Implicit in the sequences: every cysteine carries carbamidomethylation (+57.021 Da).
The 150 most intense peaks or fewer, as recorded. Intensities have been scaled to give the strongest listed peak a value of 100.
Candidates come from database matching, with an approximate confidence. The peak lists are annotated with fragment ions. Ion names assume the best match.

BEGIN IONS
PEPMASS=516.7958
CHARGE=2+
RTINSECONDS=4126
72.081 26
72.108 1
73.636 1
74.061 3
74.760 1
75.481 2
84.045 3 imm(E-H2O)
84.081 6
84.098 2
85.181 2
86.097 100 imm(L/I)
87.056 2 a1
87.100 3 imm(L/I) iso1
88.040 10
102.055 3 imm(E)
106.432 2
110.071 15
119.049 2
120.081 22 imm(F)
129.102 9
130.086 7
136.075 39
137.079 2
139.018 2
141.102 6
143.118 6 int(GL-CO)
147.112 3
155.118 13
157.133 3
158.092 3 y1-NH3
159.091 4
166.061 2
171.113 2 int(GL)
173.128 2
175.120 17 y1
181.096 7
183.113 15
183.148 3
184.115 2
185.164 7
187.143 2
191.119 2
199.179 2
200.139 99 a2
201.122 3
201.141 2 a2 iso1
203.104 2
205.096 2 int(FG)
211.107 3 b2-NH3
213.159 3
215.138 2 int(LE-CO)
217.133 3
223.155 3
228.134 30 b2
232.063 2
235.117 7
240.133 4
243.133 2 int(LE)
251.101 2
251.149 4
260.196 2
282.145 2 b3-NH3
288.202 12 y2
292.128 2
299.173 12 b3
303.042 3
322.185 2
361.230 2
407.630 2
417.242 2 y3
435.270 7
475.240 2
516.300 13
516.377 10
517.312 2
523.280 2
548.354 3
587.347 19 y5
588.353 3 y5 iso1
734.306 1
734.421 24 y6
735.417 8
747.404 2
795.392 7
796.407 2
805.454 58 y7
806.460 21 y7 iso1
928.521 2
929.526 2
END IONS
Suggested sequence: NIAFGLELR
Conf.: 98%
Next best: -
Calculated mass: 1031.5764 Da | Error: +0.6 ppm | Matched intensity: 59% | Bonds covered: 6 of 8 | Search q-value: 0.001 | Observed mass: 1031.577 Da | Residues whose order the peaks leave open: N1-I2, G5-L6

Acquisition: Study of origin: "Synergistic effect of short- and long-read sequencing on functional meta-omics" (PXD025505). The study compares short-read, long-read and hybrid metagenomic assemblies for gene and protein prediction. For one human fecal sample from a healthy volunteer, metatranscriptomic and metaproteomic data were used to check the metagenome-based protein predictions. The single metaproteomic run is searched against the predicted protein databases. The proteins had been digested by trypsin. The data come from Q Exactive HF.